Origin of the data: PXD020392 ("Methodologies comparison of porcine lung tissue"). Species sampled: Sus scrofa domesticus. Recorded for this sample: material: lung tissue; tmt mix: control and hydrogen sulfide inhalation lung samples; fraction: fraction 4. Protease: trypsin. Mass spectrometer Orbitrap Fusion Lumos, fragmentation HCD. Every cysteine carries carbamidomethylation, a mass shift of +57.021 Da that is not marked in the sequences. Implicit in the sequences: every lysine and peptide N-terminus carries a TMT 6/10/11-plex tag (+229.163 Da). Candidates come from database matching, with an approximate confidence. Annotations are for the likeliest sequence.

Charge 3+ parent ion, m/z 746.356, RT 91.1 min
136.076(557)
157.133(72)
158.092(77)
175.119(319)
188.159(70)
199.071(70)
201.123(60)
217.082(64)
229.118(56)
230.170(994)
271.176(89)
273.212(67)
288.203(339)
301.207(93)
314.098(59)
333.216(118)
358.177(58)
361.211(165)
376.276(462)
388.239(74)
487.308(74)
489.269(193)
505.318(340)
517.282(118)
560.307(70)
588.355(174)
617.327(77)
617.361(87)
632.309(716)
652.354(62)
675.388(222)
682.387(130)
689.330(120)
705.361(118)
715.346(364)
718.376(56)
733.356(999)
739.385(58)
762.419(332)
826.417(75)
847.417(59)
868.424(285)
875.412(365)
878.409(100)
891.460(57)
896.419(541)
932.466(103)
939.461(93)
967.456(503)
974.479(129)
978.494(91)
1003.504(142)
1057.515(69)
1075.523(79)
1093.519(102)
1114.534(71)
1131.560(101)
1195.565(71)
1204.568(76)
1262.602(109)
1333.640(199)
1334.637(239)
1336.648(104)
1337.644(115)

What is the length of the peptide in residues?
16 amino acid residues.

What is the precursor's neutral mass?
Multiplying (m/z − 1.00728) by 3 gives a neutral mass of 2236.046 Da.

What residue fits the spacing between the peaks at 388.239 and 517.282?
Observed difference: 129.043. Matching residue: glutamate (E). Residue mass: 129.043.

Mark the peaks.
376.276 y1, 505.318 y2, 652.354 y3, 739.385 y4, 826.417 y5, 301.207 b1, 388.239 b2, 517.282 b3, 632.309 b4, 733.356 b5, 896.419 b6, 967.456 b7, 1195.565 b9, 487.308 y2-H2O, 588.355 y3-CH4SO, 675.388 y4-CH4SO, 762.419 y5-CH4SO, 891.460 y6-CH4SO, 978.494 y7-CH4SO, 1093.519 y8-CH4SO, 715.346 b5-H2O, 878.409 b6-H2O, 273.212 a1, 705.361 a5, 868.424 a6, 939.461 a7, 199.071 int. SE-H2O, 201.123 int. LD-CO, 217.082 int. SE, 229.118 int. LD, 136.076 immonium Y, 230.170 tag ion

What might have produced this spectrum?
* ASEDTYALDSESSM[Oxidation]EK [0.99]
Further peaks fit a co-eluting peptide: MQAGEEVTELR (2+), giving 175.119 y1, 288.203 y2, 489.269 b2, 560.307 b3, 617.327 b4, 617.361 y5, 875.412 b6, 932.466 y8, 974.479 b7, 1003.504 y9, 1075.523 b8, 1131.560 y10, 1204.568 b9